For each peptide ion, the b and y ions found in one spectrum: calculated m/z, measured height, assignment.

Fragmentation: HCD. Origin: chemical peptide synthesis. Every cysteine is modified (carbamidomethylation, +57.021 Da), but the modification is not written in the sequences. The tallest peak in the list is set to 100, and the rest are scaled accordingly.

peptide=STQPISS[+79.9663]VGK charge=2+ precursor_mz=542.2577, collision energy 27
• 767.370 → 100 [y7]
• 189.087 → 11 [b2]
• 557.233 → 9 [y5]
• 317.146 → 6 [b3]
• 384.189 → 5 [y7^2+]
• 147.113 → 4 [y1]
• 204.134 → 4 [y2]
• 470.201 → 4 [y4]
• 448.218 → 3 [y8^2+]
• 303.203 → 2 [y3]
• 414.198 → 1 [b4]
• 498.742 → 1 [y9^2+]
• 895.428 → 1 [y8]

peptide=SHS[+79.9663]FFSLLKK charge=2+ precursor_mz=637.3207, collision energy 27
• 225.098 → 100 [b2]
• 1049.543 → 50 [y8]
• 147.113 → 43 [y1]
• 882.545 → 32 [y7]
• 275.208 → 23 [y2]
• 999.434 → 23 [b8]
• 593.805 → 17 [y9^2+]
• 388.292 → 13 [y3]
• 735.476 → 12 [y6]
• 686.233 → 11 [b5]
• 392.097 → 10 [b3]
• 886.349 → 10 [b7]
• 1127.529 → 9 [b9]
• 501.376 → 8 [y4]

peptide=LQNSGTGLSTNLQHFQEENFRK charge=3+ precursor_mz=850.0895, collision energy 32
• 242.150 → 100 [b2]
• 1234.596 → 99 [y9]
• 1097.537 → 90 [y8]
• 1154.059 → 68 [y20^2+]
• 889.434 → 60 [y14^2+]
• 1097.038 → 45 [y19^2+]
• 974.487 → 42 [y16^2+]
• 950.469 → 38 [y7]
• 1053.522 → 36 [y18^2+]
• 1362.655 → 36 [y10]
• 693.368 → 32 [y5]
• 795.395 → 31 [y12^2+]
• 945.977 → 31 [y15^2+]
• 822.410 → 29 [y6]
• 1025.011 → 26 [y17^2+]
• 147.113 → 17 [y1]
• 564.325 → 16 [y4]
• 845.918 → 16 [y13^2+]
• 738.373 → 15 [y11^2+]
• 356.193 → 14 [b3]
• 1777.862 → 14 [y14]
• 617.802 → 13 [y9^2+]
• 928.450 → 12 [b17^2+]
• 1475.739 → 11 [y11]

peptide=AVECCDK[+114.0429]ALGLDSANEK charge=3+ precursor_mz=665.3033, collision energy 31
• 833.400 → 100 [y8]
• 663.294 → 47 [y6]
• 171.113 → 33 [b2]
• 946.484 → 30 [y9]
• 548.267 → 24 [y5]
• 776.378 → 18 [y7]
• 1017.521 → 18 [y10]
• 390.198 → 13 [y3]
• 1048.419 → 13 [b8]
• 847.877 → 10 [y14^2+]
• 912.399 → 9 [y15^2+]
• 461.235 → 7 [y4]
• 147.113 → 5 [y1]
• 300.155 → 5 [b3]
• 767.862 → 5 [y13^2+]
• 276.155 → 4 [y2]
• 735.244 → 4 [b6]
• 460.186 → 3 [b4]
• 977.382 → 3 [b7]
• 1259.659 → 3 [y11]
• 489.194 → 2 [b7^2+]
• 524.713 → 2 [b8^2+]
• 630.333 → 2 [y11^2+]
• 1374.686 → 2 [y12]
• 473.746 → 1 [y9^2+]
• 620.217 → 1 [b5]

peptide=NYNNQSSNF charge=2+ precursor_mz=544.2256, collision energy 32
• 166.086 → 100 [y1]
• 278.114 → 44 [b2]
• 634.258 → 36 [b5]
• 506.199 → 31 [b4]
• 280.129 → 27 [y2]
• 392.156 → 14 [b3]
• 721.290 → 6 [b6]
• 367.161 → 5 [y3]

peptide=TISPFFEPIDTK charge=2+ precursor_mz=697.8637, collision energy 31
• 573.324 → 100 [y5]
• 215.139 → 73 [b2]
• 849.435 → 64 [y7]
• 547.282 → 62 [y9^2+]
• 1180.589 → 62 [y10]
• 1093.556 → 54 [y9]
• 996.504 → 42 [y8]
• 248.160 → 39 [y2]
• 702.367 → 31 [y6]
• 590.798 → 29 [y10^2+]
• 302.171 → 28 [b3]
• 147.113 → 12 [y1]
• 363.187 → 12 [y3]
• 476.271 → 3 [y4]
• 498.755 → 3 [y8^2+]
• 647.340 → 3 [y11^2+]
• 399.224 → 2 [b4]

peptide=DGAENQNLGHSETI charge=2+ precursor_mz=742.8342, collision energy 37
• 173.056 → 100 [b2]
• 244.093 → 59 [b3]
• 233.150 → 34 [y2]
• 643.305 → 22 [y6]
• 586.283 → 18 [y5]
• 132.102 → 15 [y1]
• 373.135 → 13 [b4]
• 487.178 → 9 [b5]
• 870.432 → 9 [y8]
• 756.389 → 8 [y7]
• 615.237 → 5 [b6]
• 1112.533 → 4 [y10]
• 729.280 → 2 [b7]
• 842.364 → 2 [b8]
• 1123.476 → 2 [b11]
• 1241.576 → 2 [y11]
• 998.490 → 1 [y9]

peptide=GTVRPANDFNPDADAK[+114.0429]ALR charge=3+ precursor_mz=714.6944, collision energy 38
• 811.406 → 100 [b8]
• 1070.559 → 44 [y9]
• 858.479 → 33 [y7]
• 672.415 → 30 [y5]
• 973.506 → 28 [y8]
• 1072.517 → 24 [b10]
• 787.442 → 17 [y6]
• 414.246 → 15 [b4]
• 175.119 → 14 [y1]
• 958.474 → 13 [b9]
• 601.378 → 11 [y4]
• 696.379 → 11 [b7]
• 359.240 → 9 [y3]
• 535.783 → 6 [y9^2+]
• 159.076 → 5 [b2]
• 1184.602 → 5 [y10]
• 288.203 → 3 [y2]
• 582.336 → 3 [b6]
• 406.206 → 2 [b8^2+]
• 1284.597 → 2 [b12]